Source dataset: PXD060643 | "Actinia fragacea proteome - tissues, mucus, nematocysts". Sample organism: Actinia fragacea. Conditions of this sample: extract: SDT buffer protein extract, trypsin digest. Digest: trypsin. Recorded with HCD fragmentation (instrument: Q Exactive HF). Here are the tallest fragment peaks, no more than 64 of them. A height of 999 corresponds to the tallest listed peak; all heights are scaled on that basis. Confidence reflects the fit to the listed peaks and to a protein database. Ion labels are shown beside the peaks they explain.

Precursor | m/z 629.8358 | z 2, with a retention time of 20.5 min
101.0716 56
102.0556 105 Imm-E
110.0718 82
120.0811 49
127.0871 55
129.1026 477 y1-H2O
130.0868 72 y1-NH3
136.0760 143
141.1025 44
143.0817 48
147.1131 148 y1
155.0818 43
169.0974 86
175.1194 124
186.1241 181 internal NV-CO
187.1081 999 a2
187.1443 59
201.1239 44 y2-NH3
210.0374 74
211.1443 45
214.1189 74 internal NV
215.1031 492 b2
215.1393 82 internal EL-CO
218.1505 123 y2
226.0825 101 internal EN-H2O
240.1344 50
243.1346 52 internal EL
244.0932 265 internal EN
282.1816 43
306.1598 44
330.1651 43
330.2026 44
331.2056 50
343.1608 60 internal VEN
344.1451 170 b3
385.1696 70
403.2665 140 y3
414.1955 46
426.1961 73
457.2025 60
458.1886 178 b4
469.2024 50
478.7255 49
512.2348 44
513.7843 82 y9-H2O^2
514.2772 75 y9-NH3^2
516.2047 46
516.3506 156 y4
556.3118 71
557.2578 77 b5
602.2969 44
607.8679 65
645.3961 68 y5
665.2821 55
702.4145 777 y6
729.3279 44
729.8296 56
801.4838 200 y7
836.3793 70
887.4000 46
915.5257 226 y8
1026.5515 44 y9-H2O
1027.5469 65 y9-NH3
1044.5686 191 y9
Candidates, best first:
1) DVENVGELK[+57.0215]AK [high]
Molecular formula: C53H91N15O20 | Share of listed intensity explained: 73% | Bonds covered: 9 of 10 | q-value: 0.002 | Observed mass: 1257.657 Da